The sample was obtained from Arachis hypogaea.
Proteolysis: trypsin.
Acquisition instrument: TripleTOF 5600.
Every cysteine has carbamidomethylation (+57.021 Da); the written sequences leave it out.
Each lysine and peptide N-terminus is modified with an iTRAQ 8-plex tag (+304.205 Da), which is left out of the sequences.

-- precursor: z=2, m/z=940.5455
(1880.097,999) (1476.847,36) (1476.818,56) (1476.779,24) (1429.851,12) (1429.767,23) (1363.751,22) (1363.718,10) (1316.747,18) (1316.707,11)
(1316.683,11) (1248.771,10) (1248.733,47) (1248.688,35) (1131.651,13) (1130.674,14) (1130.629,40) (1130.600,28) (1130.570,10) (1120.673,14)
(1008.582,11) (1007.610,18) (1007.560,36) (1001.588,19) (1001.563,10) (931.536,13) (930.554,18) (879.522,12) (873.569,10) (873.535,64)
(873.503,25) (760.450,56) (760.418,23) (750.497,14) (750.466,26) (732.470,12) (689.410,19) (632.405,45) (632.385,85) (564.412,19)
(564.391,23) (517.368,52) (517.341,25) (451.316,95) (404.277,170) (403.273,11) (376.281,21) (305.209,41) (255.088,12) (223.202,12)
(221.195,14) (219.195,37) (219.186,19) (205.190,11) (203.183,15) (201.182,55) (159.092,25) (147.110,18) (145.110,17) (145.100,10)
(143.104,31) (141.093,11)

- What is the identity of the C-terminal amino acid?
  Lysine, i.e. K.

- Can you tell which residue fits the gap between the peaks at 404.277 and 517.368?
  A residue mass of 113.084, that of leucine or isoleucine (L/I), matches the observed gap of 113.091.

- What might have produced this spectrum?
  1) VIDGAIGAEWLK - 99%

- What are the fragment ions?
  [(1880.10, "prec"), (404.28, "b1"), (451.32, "y1"), (632.39, "b3"), (873.54, "b6"), (760.45, "b5"), (517.37, "b2"), (1248.73, "y9"), (1130.63, "b9"), (1476.85, "y11"), (159.09, "imm W"), (1363.75, "y10"), (376.28, "a1"), (689.41, "b4"), (564.41, "y2"), (1001.59, "b8"), (930.55, "b7"), (1120.67, "y7"), (931.54, "prec-H2O++"), (732.47, "y3-H2O"), (879.52, "y4"), (1316.71, "b10")]

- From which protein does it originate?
  Acetyltransferase component of pyruvate dehydrogenase complex (Ahy_B09g095838, A0A444XGN0), residues 518 to 529 (not unique: other genes encoding it, 1).